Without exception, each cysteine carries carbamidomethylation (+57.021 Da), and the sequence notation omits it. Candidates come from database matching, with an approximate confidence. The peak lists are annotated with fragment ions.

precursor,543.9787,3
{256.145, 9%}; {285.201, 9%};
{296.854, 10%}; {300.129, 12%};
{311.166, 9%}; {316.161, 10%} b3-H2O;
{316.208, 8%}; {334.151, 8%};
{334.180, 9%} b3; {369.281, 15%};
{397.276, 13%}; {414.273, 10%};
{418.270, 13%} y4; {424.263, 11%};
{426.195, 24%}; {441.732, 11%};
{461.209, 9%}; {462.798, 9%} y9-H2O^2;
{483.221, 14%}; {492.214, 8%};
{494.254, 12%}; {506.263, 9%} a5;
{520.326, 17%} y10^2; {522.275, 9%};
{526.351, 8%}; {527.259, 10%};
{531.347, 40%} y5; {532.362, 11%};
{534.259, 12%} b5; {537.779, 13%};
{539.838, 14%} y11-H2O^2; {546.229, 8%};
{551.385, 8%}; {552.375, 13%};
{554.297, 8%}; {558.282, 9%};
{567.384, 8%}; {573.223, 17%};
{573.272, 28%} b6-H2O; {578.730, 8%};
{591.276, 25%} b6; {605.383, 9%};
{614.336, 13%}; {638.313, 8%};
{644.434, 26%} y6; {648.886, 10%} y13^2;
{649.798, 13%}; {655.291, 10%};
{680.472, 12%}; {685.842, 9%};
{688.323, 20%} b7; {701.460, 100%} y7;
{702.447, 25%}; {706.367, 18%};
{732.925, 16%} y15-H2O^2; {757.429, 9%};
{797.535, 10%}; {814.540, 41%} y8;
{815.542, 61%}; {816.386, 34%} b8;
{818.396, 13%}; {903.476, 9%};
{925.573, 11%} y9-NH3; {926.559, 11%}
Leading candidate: FSVEAGPQLGILLSAK
ID confidence: 0.99
Competing matches: none in contention
PTMs: none; Elemental formula: C75H124N18O22; Intensity explained: 44%; Protein match: Outer membrane protein beta-barrel domain-containing protein (Fjoh_0125, A5FNR0); Protein positions: 108-123; Order not shown by the fragments: F1-V3, E4-A5, L13-K16

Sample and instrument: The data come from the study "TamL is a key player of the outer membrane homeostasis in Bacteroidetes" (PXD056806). Species: Flavobacterium johnsoniae. Recorded for this sample: medium: CYE medium. Proteins were proteolysed with trypsin. The mass spectrometer was timsTOF Pro.